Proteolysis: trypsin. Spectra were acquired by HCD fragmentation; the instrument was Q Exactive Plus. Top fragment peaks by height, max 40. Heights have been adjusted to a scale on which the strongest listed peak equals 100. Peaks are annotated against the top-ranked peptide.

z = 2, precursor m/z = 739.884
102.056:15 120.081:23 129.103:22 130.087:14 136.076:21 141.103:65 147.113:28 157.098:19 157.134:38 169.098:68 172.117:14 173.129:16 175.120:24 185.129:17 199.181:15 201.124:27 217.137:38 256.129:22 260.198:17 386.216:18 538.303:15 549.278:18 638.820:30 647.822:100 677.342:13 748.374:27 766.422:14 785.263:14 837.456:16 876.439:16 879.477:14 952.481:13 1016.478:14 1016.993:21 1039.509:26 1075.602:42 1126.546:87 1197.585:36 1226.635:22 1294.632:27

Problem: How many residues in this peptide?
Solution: 14 residues in total.

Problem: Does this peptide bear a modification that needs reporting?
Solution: No, none to report.

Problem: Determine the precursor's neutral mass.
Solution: 1477.753 Da [(m/z − 1.00728) × 2].

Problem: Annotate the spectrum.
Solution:
647.822 y12++
1126.546 y10+
169.098 internal PA
141.103 internal PA-CO
157.134 a2+
1197.585 y11+
638.820 y12-H2O++
147.113 y1+
1294.632 y12+
1039.509 y9+
120.081 immonium F
256.129 internal PAS
129.103 y1-H2O+
185.129 b2+
260.198 y2+
837.456 y7+
102.056 immonium E
766.422 y6+
130.087 y1-NH3+
952.481 y8+

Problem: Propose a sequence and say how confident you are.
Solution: ALPASSDAFMEVLK (prob. 99%)